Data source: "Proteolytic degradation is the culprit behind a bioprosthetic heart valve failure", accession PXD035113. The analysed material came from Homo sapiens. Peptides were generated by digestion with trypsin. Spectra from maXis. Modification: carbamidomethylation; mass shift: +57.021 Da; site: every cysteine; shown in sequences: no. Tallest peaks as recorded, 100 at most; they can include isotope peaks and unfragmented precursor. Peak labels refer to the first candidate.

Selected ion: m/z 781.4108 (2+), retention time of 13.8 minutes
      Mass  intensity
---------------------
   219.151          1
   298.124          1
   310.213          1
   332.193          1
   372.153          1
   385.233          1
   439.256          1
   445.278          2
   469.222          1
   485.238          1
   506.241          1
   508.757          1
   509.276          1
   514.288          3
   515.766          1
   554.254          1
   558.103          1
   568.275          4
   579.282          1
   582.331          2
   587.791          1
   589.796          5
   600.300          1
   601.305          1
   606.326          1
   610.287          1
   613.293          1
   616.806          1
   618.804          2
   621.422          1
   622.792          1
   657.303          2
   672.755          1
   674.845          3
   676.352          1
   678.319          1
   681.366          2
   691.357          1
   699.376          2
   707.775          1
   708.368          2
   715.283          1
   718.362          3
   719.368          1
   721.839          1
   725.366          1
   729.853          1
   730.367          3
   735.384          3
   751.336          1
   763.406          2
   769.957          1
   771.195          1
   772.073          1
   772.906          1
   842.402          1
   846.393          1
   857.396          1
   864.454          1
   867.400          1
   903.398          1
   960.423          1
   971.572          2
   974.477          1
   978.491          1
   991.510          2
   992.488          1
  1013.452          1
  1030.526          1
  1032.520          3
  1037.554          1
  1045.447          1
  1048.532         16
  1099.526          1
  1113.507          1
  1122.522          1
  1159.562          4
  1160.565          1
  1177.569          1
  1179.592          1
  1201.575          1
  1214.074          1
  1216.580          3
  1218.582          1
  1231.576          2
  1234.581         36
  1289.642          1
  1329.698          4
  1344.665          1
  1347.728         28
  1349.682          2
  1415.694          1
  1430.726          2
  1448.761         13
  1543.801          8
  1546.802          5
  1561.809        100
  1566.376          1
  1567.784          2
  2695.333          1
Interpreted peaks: 310.213: b3-H2O; 332.193: y4; 372.153: int GEGQ; 445.278: y5; 514.288: b5; 582.331: y6; 681.366: b7-H2O; 699.376: b7; 708.368: b14++; 718.362: y7-NH3; 719.368: y7-NH3 isotope; 735.384: y7; 772.906: p-NH3++; 974.477: y9-NH3; 991.510: y9; 1048.532: y10; 1099.526: b10-H2O; 1159.562: y11-H2O; 1160.565: y11-H2O isotope; 1177.569: y11; 1216.580: y12-H2O; 1234.581: y12; 1344.665: b13; 1415.694: b14; 1430.726: y14-H2O; 1561.809: p
Putative IDs:
1) LTIGEGQQH[+15.9949]HLGGAK (80%)
2) LTIGEGQQHH[+15.9949]LGGAK (10%)
Protein match: Fibrinogen gamma chain (FGG, P02679)
Residues: 418-432
Taxon: Homo sapiens
Observed mass: 1560.807 Da